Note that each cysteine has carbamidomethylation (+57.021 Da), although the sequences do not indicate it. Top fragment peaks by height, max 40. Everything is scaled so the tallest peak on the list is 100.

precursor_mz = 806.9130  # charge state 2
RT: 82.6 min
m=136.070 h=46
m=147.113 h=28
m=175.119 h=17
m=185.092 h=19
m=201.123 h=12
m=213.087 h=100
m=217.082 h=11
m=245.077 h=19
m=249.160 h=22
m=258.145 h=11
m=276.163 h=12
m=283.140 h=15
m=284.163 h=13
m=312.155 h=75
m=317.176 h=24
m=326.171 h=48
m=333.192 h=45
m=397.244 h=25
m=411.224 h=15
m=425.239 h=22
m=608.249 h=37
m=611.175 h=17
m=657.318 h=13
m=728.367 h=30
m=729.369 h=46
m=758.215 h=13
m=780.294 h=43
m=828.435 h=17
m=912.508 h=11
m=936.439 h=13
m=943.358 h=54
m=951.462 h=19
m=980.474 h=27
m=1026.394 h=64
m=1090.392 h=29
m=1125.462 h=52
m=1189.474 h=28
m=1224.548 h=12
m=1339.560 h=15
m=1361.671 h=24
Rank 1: DETNIQHLVSSLEK
Confidence: 0.90
PTMs: none | Precursor error: +0.6 ppm | Explained intensity: 9% | Bonds covered: 4 of 13 | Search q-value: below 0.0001 | Protein: Coiled-coil domain-containing protein 40 (g.30339, A0A1B6F188) | Location: 589-602 | Precursor neutral mass: 1611.811 Da | Residues the ladder does not order: D1-E2, T3-Q6, H7-L8, V9-E13
Fragment annotation: 147.113 = y1; 951.462 = b8; 245.077 = b2; 912.508 = y8; 217.082 = a2; 258.145 = y2-H2O

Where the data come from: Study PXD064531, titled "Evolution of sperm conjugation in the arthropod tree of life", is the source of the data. Recorded for this sample: organism: Cuerna striata; material: spermatostyles (pooled from several males); extract: SDS-PAGE gel slice, in-gel tryptic digest; fraction: gel slice 2. Digestion protease: trypsin. Run on Orbitrap Fusion Lumos.